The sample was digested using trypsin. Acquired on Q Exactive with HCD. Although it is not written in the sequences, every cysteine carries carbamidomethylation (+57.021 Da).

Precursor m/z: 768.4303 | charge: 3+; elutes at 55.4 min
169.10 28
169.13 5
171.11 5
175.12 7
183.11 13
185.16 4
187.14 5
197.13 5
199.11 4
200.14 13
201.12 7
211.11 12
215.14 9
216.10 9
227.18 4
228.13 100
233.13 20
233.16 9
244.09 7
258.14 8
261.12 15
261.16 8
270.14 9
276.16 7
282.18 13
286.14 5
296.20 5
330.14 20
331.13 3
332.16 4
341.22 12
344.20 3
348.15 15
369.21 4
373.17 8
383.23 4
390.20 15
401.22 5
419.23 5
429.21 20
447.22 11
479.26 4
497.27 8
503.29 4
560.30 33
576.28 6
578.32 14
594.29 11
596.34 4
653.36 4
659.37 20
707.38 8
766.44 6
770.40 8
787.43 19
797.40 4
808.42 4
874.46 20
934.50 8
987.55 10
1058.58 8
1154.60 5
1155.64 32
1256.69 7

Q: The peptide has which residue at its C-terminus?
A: Lysine [K].

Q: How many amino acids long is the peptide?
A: Its length is 21 residues.

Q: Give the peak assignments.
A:
* 276.16 = y2
* 390.20 = y3
* 503.29 = y4
* 560.30 = y5
* 659.37 = y6
* 874.46 = y8
* 987.55 = y9
* 1058.58 = y10
* 1155.64 = y11
* 578.32 = y11++
* 1256.69 = y12
* 228.13 = b2
* 341.22 = b3
* 787.43 = b7
* 934.50 = b8
* 258.14 = y2-H2O
* 373.17 = y3-NH3
* 211.11 = b2-NH3
* 770.40 = b7-NH3
* 200.14 = a2
* 169.10 = int PA
* 171.11 = int GL
* 183.11 = int LS-H2O
* 187.14 = int IT-CO
* 197.13 = int IT-H2O
* 199.11 = int TP
* 201.12 = int LS
* 215.14 = int IT
* 216.10 = int SQ
* 233.13 = int PY-CO
* 233.16 = int FI-CO
* 244.09 = int NE
* 261.12 = int PY
* 261.16 = int FI
* 270.14 = int TPA
* 282.18 = int PAL
* 330.14 = int PYS-H2O
* 348.15 = int PYS
* 369.21 = int PALS
* 383.23 = int ITPA
* 447.22 = int PYSV
* 497.27 = int PALSQ
* 594.29 = int PYSVF
* 596.34 = int PALSQV
* 707.38 = int PYSVFI

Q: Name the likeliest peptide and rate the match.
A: INIPYSVFITPALSQVGLNEK
Conf.: secure, 99%

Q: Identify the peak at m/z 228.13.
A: The peak at m/z 228.13 is the ion b2, which here means the first 2 residues (IN), charge 1+.

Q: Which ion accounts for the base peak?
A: The peak at m/z 228.13 is b2: the first 2 residues (IN), charge 1+.